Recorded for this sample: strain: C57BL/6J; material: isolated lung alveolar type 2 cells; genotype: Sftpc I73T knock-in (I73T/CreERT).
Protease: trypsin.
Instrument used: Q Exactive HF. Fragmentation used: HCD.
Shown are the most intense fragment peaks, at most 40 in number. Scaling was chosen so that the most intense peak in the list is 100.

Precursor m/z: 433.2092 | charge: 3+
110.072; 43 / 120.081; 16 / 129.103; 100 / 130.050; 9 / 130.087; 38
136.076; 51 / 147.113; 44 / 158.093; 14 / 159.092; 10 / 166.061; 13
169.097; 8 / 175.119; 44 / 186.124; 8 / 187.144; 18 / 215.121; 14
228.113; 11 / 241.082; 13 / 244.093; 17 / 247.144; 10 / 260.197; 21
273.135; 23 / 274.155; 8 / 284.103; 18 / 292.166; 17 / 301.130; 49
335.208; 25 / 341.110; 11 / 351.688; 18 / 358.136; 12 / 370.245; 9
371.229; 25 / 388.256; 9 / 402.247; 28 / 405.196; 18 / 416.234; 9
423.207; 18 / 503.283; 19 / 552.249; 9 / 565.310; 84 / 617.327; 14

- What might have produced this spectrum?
  KYMEENDQLK
Conf.: firm, 99%

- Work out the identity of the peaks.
  129.103 (y1-H2O), 130.087 (y1-NH3), 136.076 (imm. Y), 147.113 (y1), 260.197 (y2), 274.155 (b2-H2O), 292.166 (b2), 358.136 (int. NDQ), 370.245 (y3-H2O), 371.229 (y3-NH3), 388.256 (y3), 405.196 (b3-H2O), 423.207 (b3), 503.283 (y4), 552.249 (b4), 617.327 (y5)

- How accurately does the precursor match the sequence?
  The expected m/z is 433.2079, making the error +2.9 ppm.

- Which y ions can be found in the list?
  y1, y2, y3, y4 and y5.

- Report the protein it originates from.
  B-cell receptor-associated protein 31 (Bcap31, Q61335), residues 149 to 158.

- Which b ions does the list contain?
  b2, b3 and b4.